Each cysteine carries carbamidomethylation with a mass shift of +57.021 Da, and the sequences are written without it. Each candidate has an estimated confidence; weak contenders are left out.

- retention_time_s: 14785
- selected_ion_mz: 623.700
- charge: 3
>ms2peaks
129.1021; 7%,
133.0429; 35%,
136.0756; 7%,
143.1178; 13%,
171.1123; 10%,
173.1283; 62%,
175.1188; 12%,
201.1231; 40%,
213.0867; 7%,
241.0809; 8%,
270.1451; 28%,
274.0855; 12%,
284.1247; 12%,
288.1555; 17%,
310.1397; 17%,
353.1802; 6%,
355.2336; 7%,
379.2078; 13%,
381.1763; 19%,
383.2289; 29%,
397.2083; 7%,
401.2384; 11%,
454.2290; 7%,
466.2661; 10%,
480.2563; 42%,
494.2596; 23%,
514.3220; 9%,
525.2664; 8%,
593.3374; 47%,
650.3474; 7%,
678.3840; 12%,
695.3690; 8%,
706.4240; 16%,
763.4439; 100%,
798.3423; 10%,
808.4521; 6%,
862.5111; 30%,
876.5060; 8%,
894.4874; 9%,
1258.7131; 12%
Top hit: SLSLLPPDALVGLITFGR, high, 99%
Modifications: none | Elemental formula: C87H145N21O24 | Calculated monoisotopic mass: 1868.0771 Da | Explained intensity: 80% | Bonds covered: 13 of 17 | Organism: Homo sapiens | Neutral mass: 1868.078 Da
Peak identities: 763.4439 y7+; 173.1283 a2+; 593.3374 y5+; 480.2563 y4+; 201.1231 b2+; 862.5111 y8+; 383.2289 b4-H2O+; 270.1451 b3-H2O+; 494.2596 PPDAL internal; 381.1763 PPDA internal; 288.1555 b3+; 310.1397 PPD internal; 706.4240 y6+; 143.1178 GL-CO internal; 379.2078 y3+; 1258.7131 y12+; 284.1247 PDA internal; 175.1188 y1+; 678.3840 y13++; 401.2384 b4+; 171.1123 GL internal; 894.4874 b9+; 514.3220 b5+; 397.2083 PDAL internal; 213.0867 PD internal

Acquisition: Species of origin: Homo sapiens. Sample conditions: material: cell line; strain: OVSAHO. Fragmentation | HCD.